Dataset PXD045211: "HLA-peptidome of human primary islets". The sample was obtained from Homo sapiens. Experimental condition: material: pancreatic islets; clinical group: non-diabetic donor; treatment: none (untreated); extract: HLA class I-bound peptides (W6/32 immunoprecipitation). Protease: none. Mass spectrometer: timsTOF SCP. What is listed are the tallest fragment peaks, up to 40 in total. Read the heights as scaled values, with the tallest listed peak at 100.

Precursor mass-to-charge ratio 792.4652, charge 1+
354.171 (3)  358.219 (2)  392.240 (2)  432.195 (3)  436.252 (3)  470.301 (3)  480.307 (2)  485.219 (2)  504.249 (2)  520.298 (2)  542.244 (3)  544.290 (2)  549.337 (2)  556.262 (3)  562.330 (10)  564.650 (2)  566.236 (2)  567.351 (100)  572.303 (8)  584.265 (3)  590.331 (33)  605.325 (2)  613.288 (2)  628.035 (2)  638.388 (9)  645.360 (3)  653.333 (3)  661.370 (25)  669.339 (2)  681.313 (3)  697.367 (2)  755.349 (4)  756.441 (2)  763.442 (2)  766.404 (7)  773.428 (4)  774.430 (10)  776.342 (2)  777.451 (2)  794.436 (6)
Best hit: GPAPPGLAI
Estimated confidence: 0.65
Lower-ranked matches: PQPLPGAL (prob. 0.35)
Precursor neutral mass: 791.458 Da
Peak labels, assuming the first: 436.252 [int(PPGLA)], 470.301 [y5], 562.330 [a7], 567.351 [y6], 590.331 [b7], 638.388 [y7], 661.370 [b8]